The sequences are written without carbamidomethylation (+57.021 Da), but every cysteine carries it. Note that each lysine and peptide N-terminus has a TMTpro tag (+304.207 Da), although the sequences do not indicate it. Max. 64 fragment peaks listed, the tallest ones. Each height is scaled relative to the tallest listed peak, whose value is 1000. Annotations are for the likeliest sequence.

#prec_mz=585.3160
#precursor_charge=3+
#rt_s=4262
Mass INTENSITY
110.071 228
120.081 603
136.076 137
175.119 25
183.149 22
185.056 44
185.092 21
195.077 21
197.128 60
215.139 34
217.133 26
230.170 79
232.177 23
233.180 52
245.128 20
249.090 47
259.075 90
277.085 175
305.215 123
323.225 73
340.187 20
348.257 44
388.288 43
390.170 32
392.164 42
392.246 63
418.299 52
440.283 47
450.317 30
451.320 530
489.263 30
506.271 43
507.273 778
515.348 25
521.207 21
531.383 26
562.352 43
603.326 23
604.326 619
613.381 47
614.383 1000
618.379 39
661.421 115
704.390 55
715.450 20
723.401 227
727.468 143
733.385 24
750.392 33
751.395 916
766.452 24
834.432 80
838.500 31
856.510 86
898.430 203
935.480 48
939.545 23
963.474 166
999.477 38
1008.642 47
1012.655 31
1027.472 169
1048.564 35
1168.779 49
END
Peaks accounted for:
  451.320 y1 +K
  614.383 y2 +Y
  727.468 y3 +I
  856.510 y4 +E
  392.246 b1 +S
  507.273 b2 +D
  604.326 b3 +P
  751.395 b4 +F
  898.430 b5 +M[Oxidation]
  1027.472 b6 +E
  838.500 y4-H2O
  939.545 y5-CH4SO
  489.263 b2-H2O
  733.385 b4-H2O
  834.432 b5-CH4SO
  963.474 b6-CH4SO
  723.401 a4
  999.477 a6
  217.133 int PF-CO
  245.128 int PF
  249.090 int M[Oxidation]E-CO
  259.075 int M[Oxidation]E-H2O
  277.085 int M[Oxidation]E
  390.170 int M[Oxidation]EI
  392.164 int PFM[Oxidation]
  521.207 int PFM[Oxidation]E
  120.081 Imm-F
  136.076 Imm-Y
  305.215 tag ion
Candidate: SDPFM[Oxidation]EIYK, high, 99%
Mods: oxidation on M5
Chemical formula: C68[13C]14H126N12[15N]4O23S
Mass error: +0.5 ppm
Protein: Copine-6 (Cpne6, A6KH05)
Protein positions: 172-180
Species: Rattus norvegicus
Precursor neutral mass: 1752.926 Da

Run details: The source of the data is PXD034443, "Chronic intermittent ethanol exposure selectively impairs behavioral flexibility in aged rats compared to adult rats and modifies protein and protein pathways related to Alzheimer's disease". The biological source of the sample is Rattus norvegicus. Recorded for this sample: material: hippocampus; time: aged (70 weeks old at start); tmt mix: ethanol gavage and water gavage rats; fraction: 3. The protein sample was treated with trypsin for digestion. The data come from Q Exactive HF.